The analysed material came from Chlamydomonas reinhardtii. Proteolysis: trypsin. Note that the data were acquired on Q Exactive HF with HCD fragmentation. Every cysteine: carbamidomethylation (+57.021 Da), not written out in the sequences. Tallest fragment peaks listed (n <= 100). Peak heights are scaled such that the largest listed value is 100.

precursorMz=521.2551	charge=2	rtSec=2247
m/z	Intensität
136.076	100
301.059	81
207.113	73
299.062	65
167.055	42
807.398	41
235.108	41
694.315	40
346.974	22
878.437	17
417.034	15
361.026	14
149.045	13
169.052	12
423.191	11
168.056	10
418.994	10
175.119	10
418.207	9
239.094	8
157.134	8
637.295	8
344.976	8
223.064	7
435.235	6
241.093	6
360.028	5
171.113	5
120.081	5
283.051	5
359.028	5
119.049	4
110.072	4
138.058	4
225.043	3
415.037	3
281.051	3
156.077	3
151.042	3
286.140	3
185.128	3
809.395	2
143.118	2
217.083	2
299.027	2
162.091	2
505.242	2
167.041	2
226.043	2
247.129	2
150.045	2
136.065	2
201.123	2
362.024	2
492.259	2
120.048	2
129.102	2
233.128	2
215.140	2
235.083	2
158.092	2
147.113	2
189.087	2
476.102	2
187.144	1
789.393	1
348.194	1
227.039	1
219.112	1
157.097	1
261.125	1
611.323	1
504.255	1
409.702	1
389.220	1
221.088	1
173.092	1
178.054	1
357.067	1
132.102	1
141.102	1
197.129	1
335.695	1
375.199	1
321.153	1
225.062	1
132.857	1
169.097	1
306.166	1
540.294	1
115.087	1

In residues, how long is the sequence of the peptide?
Number of residues: 9.

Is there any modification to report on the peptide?
No, there is none to report.

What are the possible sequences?
1. YALGDSPYR, 0.99

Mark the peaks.
ion	m/z
y1	175.119
y3	435.235
y5	637.295
y6	694.315
y7	807.398
y8	878.437
b2	235.108
b3	348.194
y1-NH3	158.092
y2-NH3	321.153
y3-NH3	418.207
y4-H2O	504.255
y4-NH3	505.242
y7-H2O	789.393
a2	207.113
LG-CO internal	143.118
AL-CO internal	157.134
LG internal	171.113
AL internal	185.128
PY-CO internal	233.128
PY internal	261.125
LGD internal	286.140
Imm-Y	136.076

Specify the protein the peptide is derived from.
Dynein regulatory complex subunit 7 (CHLRE_14g612700v5, A0A2K3CXC4), residues 953 to 961.